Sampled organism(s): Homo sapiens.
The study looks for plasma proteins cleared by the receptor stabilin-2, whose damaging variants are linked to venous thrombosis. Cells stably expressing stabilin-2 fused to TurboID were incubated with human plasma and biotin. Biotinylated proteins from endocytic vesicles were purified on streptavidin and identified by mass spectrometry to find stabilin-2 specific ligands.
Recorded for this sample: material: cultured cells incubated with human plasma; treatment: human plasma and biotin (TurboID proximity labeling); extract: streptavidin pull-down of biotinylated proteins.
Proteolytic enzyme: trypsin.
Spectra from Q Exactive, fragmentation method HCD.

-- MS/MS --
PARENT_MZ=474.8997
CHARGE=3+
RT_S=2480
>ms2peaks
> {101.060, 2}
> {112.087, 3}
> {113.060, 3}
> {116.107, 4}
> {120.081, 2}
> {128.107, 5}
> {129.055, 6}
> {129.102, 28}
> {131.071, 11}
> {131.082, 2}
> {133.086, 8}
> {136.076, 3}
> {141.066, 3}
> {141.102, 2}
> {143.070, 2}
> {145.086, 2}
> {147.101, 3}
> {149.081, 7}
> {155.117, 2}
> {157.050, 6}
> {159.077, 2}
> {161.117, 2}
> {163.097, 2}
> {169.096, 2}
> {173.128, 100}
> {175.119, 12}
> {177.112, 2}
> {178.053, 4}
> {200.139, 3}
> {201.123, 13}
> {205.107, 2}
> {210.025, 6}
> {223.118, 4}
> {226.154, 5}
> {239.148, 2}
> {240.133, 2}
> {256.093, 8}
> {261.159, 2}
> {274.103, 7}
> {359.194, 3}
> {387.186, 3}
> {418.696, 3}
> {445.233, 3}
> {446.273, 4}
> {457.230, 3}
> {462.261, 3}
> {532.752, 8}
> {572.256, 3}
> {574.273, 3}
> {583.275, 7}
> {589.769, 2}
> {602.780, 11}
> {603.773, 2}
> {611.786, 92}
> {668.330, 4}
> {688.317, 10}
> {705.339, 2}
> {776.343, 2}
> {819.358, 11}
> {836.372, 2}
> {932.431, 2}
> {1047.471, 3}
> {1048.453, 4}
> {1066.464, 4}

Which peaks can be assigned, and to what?
175.119	y1 +R
462.261	y3 +MR
705.339	y5 +NE
418.696	y6^2 +M
532.752	y8^2 +DL
583.275	y9^2 +T
611.786	y10^2 +G
668.330	y11^2 +L
201.123	b2 +SL
359.194	b4 +GT
445.233	y3-17
223.118	y3-17^2
574.273	y4-17
688.317	y5-17
819.358	y6-17
1047.471	y8-17
602.780	y10-18^2
240.133	b3-18
173.128	a2
131.082	internal-GT-28
141.066	internal-GT-18
159.077	internal-GT
256.093	internal-GTD-18
274.103	internal-GTD
387.186	internal-LGTD
112.087	R-17 immonium

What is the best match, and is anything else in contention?
SLGTDLMNEMRR
Certainty: near certain

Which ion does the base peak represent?
m/z 173.128 corresponds to a2, i.e. the first 2 residues (SL), charge 1+, minus CO.

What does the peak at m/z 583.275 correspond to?
You are looking at y9^2 at m/z 583.275, which corresponds to the last 9 residues (TDLMNEMRR), charge 2+.

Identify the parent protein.
Integrin beta-1 (ITGB1, P05556), residues 164 to 175.